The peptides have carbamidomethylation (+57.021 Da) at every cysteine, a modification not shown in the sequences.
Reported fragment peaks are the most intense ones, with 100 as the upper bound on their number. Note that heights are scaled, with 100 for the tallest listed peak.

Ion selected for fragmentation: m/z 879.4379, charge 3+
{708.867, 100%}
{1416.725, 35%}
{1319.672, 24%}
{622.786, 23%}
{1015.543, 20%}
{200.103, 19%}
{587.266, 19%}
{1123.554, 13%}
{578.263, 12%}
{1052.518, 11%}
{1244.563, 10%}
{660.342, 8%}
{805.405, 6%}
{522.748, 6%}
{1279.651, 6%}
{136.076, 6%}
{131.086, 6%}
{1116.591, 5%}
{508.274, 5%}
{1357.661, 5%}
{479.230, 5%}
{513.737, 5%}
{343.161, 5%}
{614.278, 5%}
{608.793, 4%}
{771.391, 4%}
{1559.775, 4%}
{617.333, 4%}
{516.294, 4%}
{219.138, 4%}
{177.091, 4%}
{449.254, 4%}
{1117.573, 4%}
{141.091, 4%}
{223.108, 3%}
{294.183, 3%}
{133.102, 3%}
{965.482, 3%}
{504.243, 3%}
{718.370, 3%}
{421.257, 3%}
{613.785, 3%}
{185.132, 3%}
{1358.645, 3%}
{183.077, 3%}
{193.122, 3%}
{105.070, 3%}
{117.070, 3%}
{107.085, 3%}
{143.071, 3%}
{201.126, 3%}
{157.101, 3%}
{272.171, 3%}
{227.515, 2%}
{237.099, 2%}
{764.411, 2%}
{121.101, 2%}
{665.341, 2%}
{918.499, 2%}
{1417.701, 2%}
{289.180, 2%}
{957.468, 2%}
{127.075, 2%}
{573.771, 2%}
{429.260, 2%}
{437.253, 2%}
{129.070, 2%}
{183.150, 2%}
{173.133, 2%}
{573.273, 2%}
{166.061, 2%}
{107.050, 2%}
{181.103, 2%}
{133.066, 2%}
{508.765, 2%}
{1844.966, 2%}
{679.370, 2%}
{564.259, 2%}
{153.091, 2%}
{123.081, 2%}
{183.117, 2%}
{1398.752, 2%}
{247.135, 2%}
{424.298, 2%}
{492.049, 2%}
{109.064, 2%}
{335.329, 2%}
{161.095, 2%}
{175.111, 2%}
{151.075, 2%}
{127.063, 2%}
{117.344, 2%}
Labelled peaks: 504.243: y(4), 617.333: y(5), 718.370: y(6), 805.405: y(7), 918.499: y(8), 1015.543: y(9), 508.274: y(9)^2, 1116.591: y(10), 1279.651: y(11), 166.061: b(1), 237.099: b(2), 449.254: b(4), 479.230: b(8)^2, 522.748: b(9)^2, 587.266: b(10)^2, 1244.563: b(11), 622.786: b(11)^2, 1357.661: b(12), 513.737: b(9)-H2O^2, 578.263: b(10)-H2O^2, 613.785: b(11)-H2O^2, 614.278: b(11)-NH3^2, 421.257: a(4), 136.076: Y immonium
Likeliest peptide: [Formyl]-HAVLHDQQSEAIYTPLSTLNNEK
Confidence in the match: 85%
Also possible: something else (15%)
Molecular formula: C114H178N32O40
Monoisotopic mass: 2635.2878 Da
Bond coverage: 15 of 22
Precursor neutral mass: 2635.292 Da

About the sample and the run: The sample was prepared from Saccharomyces cerevisiae. The sample: material: mitochondria. The digestion used trypsin. Source instrument: Orbitrap Exploris 480.